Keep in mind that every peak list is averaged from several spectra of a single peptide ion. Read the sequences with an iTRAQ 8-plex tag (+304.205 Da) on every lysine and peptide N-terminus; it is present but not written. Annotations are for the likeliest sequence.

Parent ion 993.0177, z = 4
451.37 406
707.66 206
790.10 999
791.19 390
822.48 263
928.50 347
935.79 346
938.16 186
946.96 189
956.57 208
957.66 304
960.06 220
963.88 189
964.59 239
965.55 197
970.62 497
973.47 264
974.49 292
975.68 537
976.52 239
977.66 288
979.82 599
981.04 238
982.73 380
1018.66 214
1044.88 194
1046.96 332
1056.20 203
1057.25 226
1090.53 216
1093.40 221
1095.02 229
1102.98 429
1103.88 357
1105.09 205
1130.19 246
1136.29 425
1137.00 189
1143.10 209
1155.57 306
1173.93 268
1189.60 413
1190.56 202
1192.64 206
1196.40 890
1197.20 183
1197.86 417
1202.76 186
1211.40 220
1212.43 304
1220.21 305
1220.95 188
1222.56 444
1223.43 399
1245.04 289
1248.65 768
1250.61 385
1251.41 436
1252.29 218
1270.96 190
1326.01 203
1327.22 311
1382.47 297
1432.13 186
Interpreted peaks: y1 451.37 | y4 822.48 | y5 935.79 | y8 1222.56 | y16^2+ 1102.98 | y18^2+ 1196.40 | b7 1090.53 | b8 1189.60 | y6-H2O 1018.66 | b8 isotope 1190.56 | y8 isotope 1223.43
First choice: ETGQNQQVQNFGEPFFLVIHEGETLEEIK [0.90]
Elemental formula: C164[13C]14H274N44[15N]2O56; Calculated monoisotopic mass: 3968.0417 Da; Matched intensity: 21%; Bond coverage: 8 of 28; Protein match: Ubiquitin C-terminal hydrolase 12 (UBP12, Q9FPT1); Residues: 1005-1033; Species: Arabidopsis thaliana; Stretches of unproven order: E1-Q7, Q9-F11, G12-E13, P14-E21, G22-T24, E26-I28

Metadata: Sampled organism(s): Arabidopsis thaliana. The experiment used CID for fragmentation. Fragment m/z values are accurate only to about 0.5.